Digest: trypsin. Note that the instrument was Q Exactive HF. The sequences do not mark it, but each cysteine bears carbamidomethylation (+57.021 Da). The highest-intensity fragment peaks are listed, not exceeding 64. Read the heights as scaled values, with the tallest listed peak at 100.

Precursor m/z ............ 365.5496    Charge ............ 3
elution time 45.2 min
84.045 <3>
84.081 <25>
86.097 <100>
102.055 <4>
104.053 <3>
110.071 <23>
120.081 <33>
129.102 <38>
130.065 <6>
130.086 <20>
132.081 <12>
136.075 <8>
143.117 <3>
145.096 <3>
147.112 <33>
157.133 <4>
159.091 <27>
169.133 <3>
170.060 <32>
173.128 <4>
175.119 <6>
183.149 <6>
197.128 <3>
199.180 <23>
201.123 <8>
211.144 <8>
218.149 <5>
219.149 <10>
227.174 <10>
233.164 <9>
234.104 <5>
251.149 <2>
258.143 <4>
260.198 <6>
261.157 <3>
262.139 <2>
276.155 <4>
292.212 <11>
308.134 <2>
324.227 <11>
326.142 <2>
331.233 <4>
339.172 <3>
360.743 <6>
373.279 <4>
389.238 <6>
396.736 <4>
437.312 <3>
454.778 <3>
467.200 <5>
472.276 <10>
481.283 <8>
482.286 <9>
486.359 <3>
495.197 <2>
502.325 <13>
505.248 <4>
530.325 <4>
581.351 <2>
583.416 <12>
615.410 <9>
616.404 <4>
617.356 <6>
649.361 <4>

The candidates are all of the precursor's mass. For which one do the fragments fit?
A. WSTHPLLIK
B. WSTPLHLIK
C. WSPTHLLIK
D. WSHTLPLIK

Final answer: A, WSTHPLLIK.

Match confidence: almost certain
Marked peaks:
86.097,L/I immonium
129.102,y1-H2O
147.112,y1
159.091,W immonium
84.081,K-NH3 immonium
110.071,H immonium
130.086,y1-NH3
583.416,y5
324.227,int PLL
292.212,y5^2
360.743,y6^2
260.198,y2
373.279,y3
486.359,y4
454.778,y8^2
437.312,int PLLI
308.134,int STH-H2O
326.142,int STH